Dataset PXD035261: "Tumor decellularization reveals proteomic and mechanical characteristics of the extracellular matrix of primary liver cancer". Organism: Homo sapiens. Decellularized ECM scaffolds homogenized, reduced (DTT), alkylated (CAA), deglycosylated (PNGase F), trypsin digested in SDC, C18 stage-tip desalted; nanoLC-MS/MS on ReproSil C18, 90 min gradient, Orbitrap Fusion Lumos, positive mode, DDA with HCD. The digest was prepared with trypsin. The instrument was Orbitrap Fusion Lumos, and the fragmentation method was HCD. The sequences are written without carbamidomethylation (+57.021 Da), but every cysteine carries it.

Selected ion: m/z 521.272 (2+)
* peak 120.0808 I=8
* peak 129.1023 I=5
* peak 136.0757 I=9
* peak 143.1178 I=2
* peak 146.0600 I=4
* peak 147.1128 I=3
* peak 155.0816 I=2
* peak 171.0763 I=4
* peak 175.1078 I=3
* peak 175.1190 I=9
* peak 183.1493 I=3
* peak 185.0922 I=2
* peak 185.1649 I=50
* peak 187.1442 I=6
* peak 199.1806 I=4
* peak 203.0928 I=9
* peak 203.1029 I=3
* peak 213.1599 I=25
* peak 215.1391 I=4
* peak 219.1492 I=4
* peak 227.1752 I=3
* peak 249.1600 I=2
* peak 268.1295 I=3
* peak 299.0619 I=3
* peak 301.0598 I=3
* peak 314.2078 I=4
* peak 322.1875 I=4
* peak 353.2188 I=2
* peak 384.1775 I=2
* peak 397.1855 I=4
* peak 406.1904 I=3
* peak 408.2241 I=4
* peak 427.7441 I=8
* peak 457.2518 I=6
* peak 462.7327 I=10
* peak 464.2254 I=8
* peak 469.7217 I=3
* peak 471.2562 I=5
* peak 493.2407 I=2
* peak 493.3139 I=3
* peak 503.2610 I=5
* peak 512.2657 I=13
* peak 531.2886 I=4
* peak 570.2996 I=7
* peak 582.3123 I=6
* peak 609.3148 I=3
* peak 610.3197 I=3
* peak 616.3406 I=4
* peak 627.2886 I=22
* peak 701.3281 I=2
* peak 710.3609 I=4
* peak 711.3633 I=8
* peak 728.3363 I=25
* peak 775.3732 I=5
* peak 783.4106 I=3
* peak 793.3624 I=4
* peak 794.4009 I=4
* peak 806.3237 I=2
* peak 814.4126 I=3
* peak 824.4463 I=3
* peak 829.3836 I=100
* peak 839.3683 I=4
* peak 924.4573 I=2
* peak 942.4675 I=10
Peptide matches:
- VLTTYSW(ox)R - 0.75
Peaks accounted for:
175.12,y1
464.23,y3
627.29,y4
728.34,y5
829.38,y6
942.47,y7
213.16,b2
314.21,b3
406.19,y6-H2O++
924.46,y7-H2O
462.73,y7-H2O++
185.16,a2
512.27,precursor-H2O++
175.11,int(TT-CO)
185.09,int(TT-H2O)
187.14,int(LT-CO)
203.10,int(TT)
215.14,int(LT)
136.08,immonium Y